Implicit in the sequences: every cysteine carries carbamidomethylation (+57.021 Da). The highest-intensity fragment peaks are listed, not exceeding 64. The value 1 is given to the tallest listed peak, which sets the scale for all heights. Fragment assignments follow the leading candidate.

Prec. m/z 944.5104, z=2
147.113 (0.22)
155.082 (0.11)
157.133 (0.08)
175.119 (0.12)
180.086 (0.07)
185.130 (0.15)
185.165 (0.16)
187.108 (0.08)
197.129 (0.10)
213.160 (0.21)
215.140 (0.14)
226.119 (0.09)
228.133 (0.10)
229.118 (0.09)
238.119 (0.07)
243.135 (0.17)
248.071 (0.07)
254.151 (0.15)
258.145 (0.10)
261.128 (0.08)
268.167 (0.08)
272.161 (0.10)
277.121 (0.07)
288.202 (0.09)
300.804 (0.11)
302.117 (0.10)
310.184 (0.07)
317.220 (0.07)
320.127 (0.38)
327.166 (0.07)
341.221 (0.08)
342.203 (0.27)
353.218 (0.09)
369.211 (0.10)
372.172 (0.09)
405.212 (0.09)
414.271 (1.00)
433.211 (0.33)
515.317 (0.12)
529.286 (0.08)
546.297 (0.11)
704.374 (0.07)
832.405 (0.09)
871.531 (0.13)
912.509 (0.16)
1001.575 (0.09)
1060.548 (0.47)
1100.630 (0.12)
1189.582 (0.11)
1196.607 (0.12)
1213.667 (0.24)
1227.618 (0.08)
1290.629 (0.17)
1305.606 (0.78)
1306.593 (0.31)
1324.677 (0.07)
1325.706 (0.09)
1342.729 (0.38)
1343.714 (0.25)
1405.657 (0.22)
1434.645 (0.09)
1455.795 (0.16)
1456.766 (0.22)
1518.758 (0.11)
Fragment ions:
147.113,y1 +K
317.220,y3 +GL
414.271,y4 +P
515.317,y5 +T
871.531,y8 +KDL
1213.667,y11 +NVE
1342.729,y12 +E
1455.795,y13 +I
320.127,b3 +ATM[Oxidation]
433.211,b4 +L
546.297,b5 +I
1325.706,y12-NH3
155.082,b2-H2O
302.117,b3-H2O
369.211,b4-CH4SO
912.509,parent-CH4SO^2
268.167,int. PGL
What it could be:
1. ATM[Oxidation]LIENVEKDLTPGLK, 0.99
PTMs: oxidation on M3; Monoisotopic mass: 1887.0023 Da; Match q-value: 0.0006; Protein match: Long-chain-fatty-acid--CoA ligase 5 (Acsl5, O88813); Stretches of unproven order: A1-M3, N7-E9, K10-L12, G15-L16

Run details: The sample analysed here came from Rattus norvegicus. Sample conditions: strain: Sprague-Dawley; material: liver; treatment: none (standard diet alone); dose: 0 mg/kg body weight; medium: standard diet; time: 12 weeks. enzyme=trypsin. Measured on Q Exactive (HCD).